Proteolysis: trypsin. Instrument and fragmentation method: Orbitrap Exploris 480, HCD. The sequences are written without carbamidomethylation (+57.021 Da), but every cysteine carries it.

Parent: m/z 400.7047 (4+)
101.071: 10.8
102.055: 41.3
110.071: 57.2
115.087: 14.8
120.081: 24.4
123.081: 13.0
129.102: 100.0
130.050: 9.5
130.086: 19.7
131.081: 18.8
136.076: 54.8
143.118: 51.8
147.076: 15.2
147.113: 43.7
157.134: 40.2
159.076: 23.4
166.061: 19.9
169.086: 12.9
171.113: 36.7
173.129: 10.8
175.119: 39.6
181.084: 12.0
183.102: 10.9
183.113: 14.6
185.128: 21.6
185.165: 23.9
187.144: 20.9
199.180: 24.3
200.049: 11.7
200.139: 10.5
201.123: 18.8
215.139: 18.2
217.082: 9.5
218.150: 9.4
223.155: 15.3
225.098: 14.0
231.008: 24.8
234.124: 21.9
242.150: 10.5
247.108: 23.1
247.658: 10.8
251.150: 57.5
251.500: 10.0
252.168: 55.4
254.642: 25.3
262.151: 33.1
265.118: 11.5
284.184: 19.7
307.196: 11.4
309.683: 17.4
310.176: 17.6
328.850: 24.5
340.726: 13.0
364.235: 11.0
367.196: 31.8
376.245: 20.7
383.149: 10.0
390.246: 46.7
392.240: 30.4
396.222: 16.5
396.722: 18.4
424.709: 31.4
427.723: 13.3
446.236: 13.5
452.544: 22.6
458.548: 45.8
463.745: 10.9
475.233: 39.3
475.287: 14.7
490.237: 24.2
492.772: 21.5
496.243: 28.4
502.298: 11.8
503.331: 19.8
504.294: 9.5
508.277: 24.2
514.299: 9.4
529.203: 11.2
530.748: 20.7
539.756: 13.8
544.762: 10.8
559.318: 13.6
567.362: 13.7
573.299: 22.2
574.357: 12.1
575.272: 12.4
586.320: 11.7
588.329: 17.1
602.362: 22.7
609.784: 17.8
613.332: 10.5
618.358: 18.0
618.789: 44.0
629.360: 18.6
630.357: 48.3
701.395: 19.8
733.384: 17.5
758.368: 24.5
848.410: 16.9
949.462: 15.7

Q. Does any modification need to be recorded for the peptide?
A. None to report.

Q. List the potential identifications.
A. ILHSAETDDDLKSR
Confidence: 99%

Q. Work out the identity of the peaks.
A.
102.055 immonium E
110.071 immonium H
175.119 y1
199.180 a2
252.168 y4²⁺
262.151 y2
309.683 y5²⁺
364.235 b3
367.196 y6²⁺
390.246 y3
424.709 y7²⁺
458.548 y12³⁺
475.233 y8²⁺
496.243 y13³⁺
503.331 y4
504.294 b5-H2O
530.748 y9-H2O²⁺
539.756 y9²⁺
575.272 y10²⁺
609.784 y11-H2O²⁺
618.358 y5
618.789 y11²⁺
733.384 y6
848.410 y7
949.462 y8

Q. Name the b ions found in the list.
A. b3.

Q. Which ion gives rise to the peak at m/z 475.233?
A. The ion y8²⁺ gives the peak at m/z 475.233; it corresponds to the last 8 residues (TDDDLKSR), charge 2+.